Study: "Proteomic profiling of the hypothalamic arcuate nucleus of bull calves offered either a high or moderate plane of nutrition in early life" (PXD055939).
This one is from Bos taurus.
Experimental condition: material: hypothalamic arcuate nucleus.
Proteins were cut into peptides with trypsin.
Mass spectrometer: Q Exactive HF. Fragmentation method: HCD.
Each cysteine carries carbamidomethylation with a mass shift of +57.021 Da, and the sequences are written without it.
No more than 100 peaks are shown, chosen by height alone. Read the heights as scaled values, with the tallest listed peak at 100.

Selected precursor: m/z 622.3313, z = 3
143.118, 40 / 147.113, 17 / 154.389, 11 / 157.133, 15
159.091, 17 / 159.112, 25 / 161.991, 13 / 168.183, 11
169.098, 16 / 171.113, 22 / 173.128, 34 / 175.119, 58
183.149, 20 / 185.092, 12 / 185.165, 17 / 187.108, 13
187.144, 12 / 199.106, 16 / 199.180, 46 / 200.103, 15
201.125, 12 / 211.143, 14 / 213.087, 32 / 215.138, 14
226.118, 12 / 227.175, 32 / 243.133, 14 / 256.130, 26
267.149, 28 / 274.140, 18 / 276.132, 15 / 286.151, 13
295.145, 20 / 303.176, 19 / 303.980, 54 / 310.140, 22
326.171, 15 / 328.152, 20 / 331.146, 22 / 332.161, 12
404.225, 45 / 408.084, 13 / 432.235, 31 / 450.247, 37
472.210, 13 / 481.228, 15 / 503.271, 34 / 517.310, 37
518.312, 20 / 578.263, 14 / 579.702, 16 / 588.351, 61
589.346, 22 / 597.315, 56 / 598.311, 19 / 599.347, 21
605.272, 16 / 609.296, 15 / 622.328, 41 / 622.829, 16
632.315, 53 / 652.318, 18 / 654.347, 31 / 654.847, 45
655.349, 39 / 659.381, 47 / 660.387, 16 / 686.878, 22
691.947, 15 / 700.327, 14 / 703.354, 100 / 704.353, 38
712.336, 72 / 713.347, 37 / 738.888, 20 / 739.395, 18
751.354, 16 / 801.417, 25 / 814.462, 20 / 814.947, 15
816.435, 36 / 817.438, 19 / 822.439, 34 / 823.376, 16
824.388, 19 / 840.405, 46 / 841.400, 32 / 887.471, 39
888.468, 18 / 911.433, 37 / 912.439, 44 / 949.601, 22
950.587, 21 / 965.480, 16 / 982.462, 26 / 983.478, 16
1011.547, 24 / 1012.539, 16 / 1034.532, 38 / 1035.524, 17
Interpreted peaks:
175.12	y1+ +R
303.18	y2+ +Q
404.23	y3+ +T
517.31	y4+ +I
588.35	y5+ +A
659.38	y6+ +A
822.44	y7+ +Y
1034.53	y9+ +PD
227.18	b2+ +LL
286.15	y2-NH3+
199.18	a2+
622.33	precursor+++
518.31	y4+ 13C
660.39	y6+ 13C
Proposed sequence: LLTIEFNPDYAAITQR
Confidence in the match: 0.99
Elemental formula: C85H133N21O26 | Calculated monoisotopic mass: 1863.9731 Da | Explained intensity: 20% | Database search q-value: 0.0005 | From protein: Catechol O-methyltransferase (COMT, A7MBI7) | Residues: 137-152 | Organism: Bos taurus | Precursor neutral mass: 1863.972 Da
Likely also present: AVCMLSNTTAIAEAWAR, 3+, precursor 622.31. Ions: b2+ 171.11, b3+ 331.15, y3+ 432.24, y4+ 503.27, y5+ 632.32, y6+ 703.35, y7+ 816.44, y8+ 887.47